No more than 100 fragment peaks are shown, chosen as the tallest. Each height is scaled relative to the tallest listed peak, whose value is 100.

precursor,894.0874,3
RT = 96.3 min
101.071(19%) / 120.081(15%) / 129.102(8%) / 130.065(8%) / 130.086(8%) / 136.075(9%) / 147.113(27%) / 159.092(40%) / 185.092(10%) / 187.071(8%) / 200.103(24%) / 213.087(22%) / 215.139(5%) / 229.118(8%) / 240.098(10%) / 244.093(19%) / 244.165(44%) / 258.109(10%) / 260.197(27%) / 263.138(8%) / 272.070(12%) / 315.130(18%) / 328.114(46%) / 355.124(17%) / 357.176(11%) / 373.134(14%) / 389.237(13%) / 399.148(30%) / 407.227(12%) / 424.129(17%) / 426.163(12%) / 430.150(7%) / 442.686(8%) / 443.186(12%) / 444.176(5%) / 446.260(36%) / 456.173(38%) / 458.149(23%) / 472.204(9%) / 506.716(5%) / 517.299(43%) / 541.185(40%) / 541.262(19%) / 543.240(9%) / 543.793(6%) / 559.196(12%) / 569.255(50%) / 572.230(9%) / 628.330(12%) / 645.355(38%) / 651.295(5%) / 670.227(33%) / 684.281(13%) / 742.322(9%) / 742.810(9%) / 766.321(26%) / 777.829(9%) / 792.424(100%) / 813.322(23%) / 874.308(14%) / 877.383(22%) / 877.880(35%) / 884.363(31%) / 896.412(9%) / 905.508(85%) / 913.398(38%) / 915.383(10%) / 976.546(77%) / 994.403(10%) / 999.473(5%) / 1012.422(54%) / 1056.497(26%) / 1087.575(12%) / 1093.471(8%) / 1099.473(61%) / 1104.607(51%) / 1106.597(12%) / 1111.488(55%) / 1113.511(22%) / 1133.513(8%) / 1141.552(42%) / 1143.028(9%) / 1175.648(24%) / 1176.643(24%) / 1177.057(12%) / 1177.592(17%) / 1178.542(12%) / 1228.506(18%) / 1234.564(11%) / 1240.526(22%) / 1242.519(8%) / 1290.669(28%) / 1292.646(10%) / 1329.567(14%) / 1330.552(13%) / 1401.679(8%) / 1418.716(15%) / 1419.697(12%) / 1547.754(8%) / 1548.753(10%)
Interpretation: DPDAGIDEAQVEQDAQALFQAGELK + a sodium ion in place of a proton (+21.982 Da) (site open) - 90%
Protein's organism: Homo sapiens; Neutral mass: 2679.240 Da
Interpreted peaks: 101.071 = immonium Q | 120.081 = immonium F | 129.102 = y1-H2O | 130.086 = y1-NH3 | 147.113 = y1 | 185.092 = a2 | 187.071 = internal DA | 200.103 = internal AQ | 213.087 = b2 | 229.118 = internal ID | 240.098 = internal AGE-H2O | 244.093 = internal QD | 258.109 = internal AGE | 260.197 = y2 | 315.130 = internal QDA | 328.114 = b3 | 357.176 = internal DAGI | 389.237 = y3 | 399.148 = b4 | 443.186 = internal QDAQ | 446.260 = y4 | 456.173 = b5 | 517.299 = y5 | 541.262 = a6 | 569.255 = b6 | 628.330 = y6-NH3 | 645.355 = y6 | 684.281 = b7 | 792.424 = y7 | 813.322 = b8 | 884.363 = b9 | 905.508 = y8 | 976.546 = y9 | 994.403 = b10-H2O | 1012.422 = b10 | 1056.497 = y19++ | 1087.575 = y10-NH3 | 1093.471 = b11-H2O | 1104.607 = y10 | 1111.488 = b11 | 1141.552 = y21++ | 1175.648 = y11 | 1176.643 = y11 M+1 | 1177.057 = y22++ | 1290.669 = y12 | 1418.716 = y13

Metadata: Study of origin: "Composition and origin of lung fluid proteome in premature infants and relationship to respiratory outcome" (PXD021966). The analysed material came from Homo sapiens. Experimental condition: material: tracheal aspirate; clinical group: intubated premature infant with lung injury. The peptides come from proteins digested with trypsin. The fragmentation method was HCD, and the measurements were made on Q Exactive.